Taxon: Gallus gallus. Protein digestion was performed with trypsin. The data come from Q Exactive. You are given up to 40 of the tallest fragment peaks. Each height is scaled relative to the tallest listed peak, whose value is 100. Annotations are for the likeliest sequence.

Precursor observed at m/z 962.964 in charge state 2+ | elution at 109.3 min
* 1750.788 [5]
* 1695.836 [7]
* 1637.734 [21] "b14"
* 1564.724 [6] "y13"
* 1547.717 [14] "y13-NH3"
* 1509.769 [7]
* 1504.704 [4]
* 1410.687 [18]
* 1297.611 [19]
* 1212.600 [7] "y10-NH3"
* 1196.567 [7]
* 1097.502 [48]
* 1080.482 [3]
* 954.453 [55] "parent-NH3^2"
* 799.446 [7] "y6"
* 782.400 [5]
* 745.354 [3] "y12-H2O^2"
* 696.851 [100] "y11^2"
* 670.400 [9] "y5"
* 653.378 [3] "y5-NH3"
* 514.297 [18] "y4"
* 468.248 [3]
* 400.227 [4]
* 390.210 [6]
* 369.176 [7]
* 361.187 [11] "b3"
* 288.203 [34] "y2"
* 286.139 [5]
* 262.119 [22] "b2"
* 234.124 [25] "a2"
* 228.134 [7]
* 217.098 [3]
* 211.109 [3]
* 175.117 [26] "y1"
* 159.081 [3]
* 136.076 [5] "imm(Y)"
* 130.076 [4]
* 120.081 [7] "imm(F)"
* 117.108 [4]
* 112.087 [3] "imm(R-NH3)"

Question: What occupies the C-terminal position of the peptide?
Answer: R = arginine.

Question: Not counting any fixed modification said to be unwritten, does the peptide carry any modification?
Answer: No, none to report.

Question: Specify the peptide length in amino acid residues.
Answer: Peptide length = 16 residues.

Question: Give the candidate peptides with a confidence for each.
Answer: NFVGDYLGMEERPELR
Confidence: 0.99

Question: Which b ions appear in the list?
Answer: b2, b3 and b14.

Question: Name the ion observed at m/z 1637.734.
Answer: The identity of the m/z 1637.734 peak is b14: the first 14 residues (NFVGDYLGMEERPE), charge 1+.

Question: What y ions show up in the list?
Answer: y1, y2, y4, y5, y6, y11 and y13.